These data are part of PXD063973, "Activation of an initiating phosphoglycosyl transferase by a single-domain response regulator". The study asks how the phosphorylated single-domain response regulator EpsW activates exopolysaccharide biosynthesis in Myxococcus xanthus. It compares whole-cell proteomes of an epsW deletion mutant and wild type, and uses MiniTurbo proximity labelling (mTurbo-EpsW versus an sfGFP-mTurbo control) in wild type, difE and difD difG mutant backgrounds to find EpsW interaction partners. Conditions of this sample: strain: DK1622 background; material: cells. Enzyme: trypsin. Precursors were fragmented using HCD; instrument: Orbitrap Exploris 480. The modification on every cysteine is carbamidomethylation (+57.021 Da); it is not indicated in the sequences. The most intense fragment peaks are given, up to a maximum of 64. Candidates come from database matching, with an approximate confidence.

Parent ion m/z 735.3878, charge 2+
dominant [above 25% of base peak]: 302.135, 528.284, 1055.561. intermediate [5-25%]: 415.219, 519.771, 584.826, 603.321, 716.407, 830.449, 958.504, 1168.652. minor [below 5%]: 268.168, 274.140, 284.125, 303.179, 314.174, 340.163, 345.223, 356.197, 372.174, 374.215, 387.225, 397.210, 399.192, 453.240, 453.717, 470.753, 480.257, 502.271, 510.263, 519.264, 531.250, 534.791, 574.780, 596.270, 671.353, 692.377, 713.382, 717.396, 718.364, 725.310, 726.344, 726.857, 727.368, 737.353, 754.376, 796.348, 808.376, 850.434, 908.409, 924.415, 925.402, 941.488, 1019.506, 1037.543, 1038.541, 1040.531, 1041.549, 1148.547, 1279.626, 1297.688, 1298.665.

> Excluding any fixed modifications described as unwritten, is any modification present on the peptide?
No, nothing to report.

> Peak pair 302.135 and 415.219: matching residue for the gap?
The gap amounts to 113.084; the matching residue is leucine or isoleucine (L/I) at residue mass 113.084.

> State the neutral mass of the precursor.
The value is 1468.761 Da, the product of (m/z − 1.00728) and 2.

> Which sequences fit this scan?
TAELPQNLTQAQR
ID confidence: very high

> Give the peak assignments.
a3 (274.140) | b3-H2O (284.125) | b3 (302.135) | y2 (303.179) | AEL internal (314.174) | PQN internal (340.163) | y3 (374.215) | a4 (387.225) | b4-H2O (397.210) | b4 (415.219) | y8-H2O++ (470.753) | y4 (502.271) | y9-NH3++ (519.771) | y9++ (528.284) | y10++ (584.826) | y5 (603.321) | y6 (716.407) | b7-NH3 (737.353) | b7 (754.376) | y7 (830.449) | b8-NH3 (850.434) | y8-NH3 (941.488) | y8 (958.504) | y9-H2O (1037.543) | y9-NH3 (1038.541) | y9 (1055.561) | y10 (1168.652) | y11 (1297.688)

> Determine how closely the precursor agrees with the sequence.
The deviation from the calculated m/z of 735.3890 is -1.6 ppm.

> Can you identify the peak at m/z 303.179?
Peak at m/z 303.179, assigned y2: the last 2 residues (QR), charge 1+.